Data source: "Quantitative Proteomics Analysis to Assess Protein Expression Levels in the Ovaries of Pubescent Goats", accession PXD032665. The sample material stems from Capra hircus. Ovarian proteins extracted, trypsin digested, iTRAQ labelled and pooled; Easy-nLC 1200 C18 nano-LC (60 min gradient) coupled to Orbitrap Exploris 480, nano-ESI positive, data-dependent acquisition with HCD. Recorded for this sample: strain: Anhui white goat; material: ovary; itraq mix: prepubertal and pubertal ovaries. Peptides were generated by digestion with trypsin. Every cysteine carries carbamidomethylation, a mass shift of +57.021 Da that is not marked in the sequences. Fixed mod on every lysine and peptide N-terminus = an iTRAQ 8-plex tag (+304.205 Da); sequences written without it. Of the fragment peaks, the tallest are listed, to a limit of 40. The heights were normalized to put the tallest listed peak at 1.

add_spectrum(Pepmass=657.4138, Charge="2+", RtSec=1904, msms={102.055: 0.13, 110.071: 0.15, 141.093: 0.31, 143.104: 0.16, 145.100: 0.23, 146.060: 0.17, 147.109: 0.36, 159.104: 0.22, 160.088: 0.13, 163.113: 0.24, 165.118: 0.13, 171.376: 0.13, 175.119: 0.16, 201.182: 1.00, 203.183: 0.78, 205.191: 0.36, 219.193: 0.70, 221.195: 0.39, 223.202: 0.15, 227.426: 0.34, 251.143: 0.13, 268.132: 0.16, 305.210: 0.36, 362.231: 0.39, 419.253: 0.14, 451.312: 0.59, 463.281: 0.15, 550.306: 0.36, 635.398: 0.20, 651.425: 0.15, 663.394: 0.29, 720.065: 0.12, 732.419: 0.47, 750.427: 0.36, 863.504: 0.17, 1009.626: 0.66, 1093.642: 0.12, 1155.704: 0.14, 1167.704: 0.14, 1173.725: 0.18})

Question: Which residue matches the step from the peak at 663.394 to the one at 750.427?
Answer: Gap of 87.033 observed, consistent with residue mass 87.032 for serine (S).

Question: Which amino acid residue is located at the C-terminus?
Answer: Lysine, K.

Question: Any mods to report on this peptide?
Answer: Negative.

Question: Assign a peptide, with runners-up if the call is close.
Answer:
#1 GTSLSIK, 95%

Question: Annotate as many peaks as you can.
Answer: 305.21 is intact tag, 362.23 is b1, 451.31 is y1, 463.28 is b2, 550.31 is b3, 635.40 is a4, 651.43 is y3, 663.39 is b4, 732.42 is b5-H2O, 750.43 is b5, 863.50 is b6

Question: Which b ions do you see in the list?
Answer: b1, b2, b3, b4, b5 and b6.

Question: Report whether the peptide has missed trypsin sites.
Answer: There are none.